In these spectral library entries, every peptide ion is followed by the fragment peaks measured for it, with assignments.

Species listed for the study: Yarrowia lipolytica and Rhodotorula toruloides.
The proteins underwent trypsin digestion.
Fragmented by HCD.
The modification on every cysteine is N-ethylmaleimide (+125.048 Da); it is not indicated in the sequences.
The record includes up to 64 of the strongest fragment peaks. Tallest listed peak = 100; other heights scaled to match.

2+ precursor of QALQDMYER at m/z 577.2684
129.101	9	?
130.085	7	?
147.112	21	?
154.096	6	?
155.080	5	?
172.107	8	a2
175.118	10	y1
178.312	4	?
178.329	4	?
182.091	10	b2-H2O
187.142	7	?
197.129	4	?
200.102	8	b2
215.137	7	?
242.150	4	internal-LQ
249.097	6	?
260.196	13	?
268.165	7	?
278.151	8	?
295.174	4	b3-H2O
296.159	10	b3-NH3
304.160	7	y2
313.186	8	b3
334.217	3	?
348.213	12	?
412.175	5	y6-H2O^2
438.259	6	?
458.297	7	?
467.225	11	y3
537.341	3	?
538.261	5	b5-H2O
539.244	8	b5-NH3
554.844	3	?
555.350	28	?
567.783	15	?
567.856	18	?
568.161	4	?
568.264	100	precursor-H2O^2
570.372	9	?
591.254	3	?
598.264	19	y4
598.368	45	?
695.425	5	?
713.292	40	y5
713.421	4	?
733.394	4	?
737.390	10	?
738.393	13	?
824.323	16	y6-NH3
841.350	28	y6
842.366	4	?
849.481	4	?
861.448	4	?
865.526	5	?
867.433	5	?
875.509	11	?
893.522	24	?
937.463	8	?
938.474	19	?
954.432	30	y7
978.608	10	?
1006.605	24	?
1025.471	7	y8
1039.519	8	?
Chance of being right: 0.99

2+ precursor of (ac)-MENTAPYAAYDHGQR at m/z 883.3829
178.314	15	?
228.885	4	?
461.069	11	?
474.167	9	?
497.257	17	y4
500.181	28	b4-H2O
518.191	12	b4
541.080	5	?
571.218	19	b5-H2O
589.273	17	y10^2
612.283	5	y5
775.347	8	y6
846.383	10	y7
874.375	6	precursor-H2O^2
874.880	7	precursor-H2O^2+i
917.417	11	y8
1127.856	7	?
1177.537	100	y10
1177.832	6	?
1248.567	18	y11
1747.406	6	?
Chance of being right: 0.99

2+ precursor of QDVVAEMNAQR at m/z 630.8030
115.086	7	?
120.080	31	?
136.075	23	?
141.101	12	?
165.054	15	?
169.096	17	?
175.118	6	y1
178.322	14	?
182.080	42	?
193.097	12	?
226.081	10	b2-H2O
226.118	8	?
227.065	8	b2-NH3
234.144	6	?
239.102	41	?
244.092	23	b2
298.141	5	?
298.176	21	?
325.150	12	b3-H2O
326.132	7	b3-NH3
333.211	8	?
343.161	33	b3
397.245	9	?
407.192	36	?
418.176	5	?
424.221	8	b4-H2O
425.204	13	b4-NH3
475.705	5	?
488.713	6	?
496.238	5	b5-NH3
496.727	5	?
497.227	9	?
502.219	8	?
511.221	10	?
525.734	7	?
530.730	14	?
539.736	19	?
607.273	4	?
619.298	29	y5
621.269	5	?
621.797	76	precursor-H2O^2
748.339	42	y6
802.348	4	y7-NH3
819.377	100	y7
825.359	14	?
835.330	5	?
852.348	39	?
853.351	84	?
874.373	10	?
879.381	5	?
918.445	68	y8
931.398	10	?
992.447	7	?
993.445	16	?
994.461	5	?
1003.425	4	?
1017.512	28	y9
1020.438	11	?
1021.440	48	?
1050.468	9	?
1077.462	9	?
1078.463	41	?
1112.462	9	?
1132.535	9	y10
Chance of being right: 0.99